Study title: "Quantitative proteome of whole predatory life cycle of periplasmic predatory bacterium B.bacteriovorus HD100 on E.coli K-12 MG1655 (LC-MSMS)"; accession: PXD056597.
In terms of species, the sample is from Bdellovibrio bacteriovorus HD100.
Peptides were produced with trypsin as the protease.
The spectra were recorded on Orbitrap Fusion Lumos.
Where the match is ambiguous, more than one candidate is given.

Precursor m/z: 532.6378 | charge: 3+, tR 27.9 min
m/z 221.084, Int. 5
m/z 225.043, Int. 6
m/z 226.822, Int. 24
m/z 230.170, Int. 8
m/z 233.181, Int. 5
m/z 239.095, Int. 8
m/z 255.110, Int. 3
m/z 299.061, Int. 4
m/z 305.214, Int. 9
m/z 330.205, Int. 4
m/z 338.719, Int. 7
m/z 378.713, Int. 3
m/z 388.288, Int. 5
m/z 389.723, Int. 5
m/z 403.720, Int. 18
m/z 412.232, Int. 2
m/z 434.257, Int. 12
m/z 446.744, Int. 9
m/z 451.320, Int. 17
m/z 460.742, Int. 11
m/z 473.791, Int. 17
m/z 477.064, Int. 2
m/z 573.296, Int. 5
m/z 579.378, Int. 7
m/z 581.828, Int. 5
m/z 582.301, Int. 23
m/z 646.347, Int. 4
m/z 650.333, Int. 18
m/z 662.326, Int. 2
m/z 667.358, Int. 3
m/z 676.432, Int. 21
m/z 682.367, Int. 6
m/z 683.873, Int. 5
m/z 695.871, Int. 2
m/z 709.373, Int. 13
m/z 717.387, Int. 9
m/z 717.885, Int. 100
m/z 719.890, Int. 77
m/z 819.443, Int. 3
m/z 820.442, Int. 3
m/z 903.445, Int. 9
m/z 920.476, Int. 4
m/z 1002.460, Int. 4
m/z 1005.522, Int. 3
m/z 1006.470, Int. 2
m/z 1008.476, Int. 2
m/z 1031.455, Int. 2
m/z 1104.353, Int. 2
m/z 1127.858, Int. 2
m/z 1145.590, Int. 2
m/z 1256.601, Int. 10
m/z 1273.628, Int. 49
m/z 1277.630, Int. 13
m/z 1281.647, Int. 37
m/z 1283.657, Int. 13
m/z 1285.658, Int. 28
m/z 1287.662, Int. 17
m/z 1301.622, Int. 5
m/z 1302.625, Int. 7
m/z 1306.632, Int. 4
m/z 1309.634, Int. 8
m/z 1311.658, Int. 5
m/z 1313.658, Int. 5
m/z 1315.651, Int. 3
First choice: [+304.2071]-ETDRNPQK[+304.2071] (prob. 99%)
Bond coverage: 6 of 7 | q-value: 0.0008 | Protein: ABC transporter ATP-binding protein (Bd0995, Q6MP69) | Location: 281-288 | Taxon: Bdellovibrio bacteriovorus | Observed mass: 1594.892 Da | Order taken from the database: T2-D3
Identified fragments:
ion	m/z
tag ion	305.214
y3-NH3²⁺	330.205
y3²⁺	338.719
b4²⁺	403.720
b1	434.257
y1	451.320
b5²⁺	460.742
y5²⁺	473.791
b7²⁺	573.296
y2	579.378
y7²⁺	581.828
b3	650.333
y3	676.432
b5-NH3	903.445
b5	920.476
b7	1145.590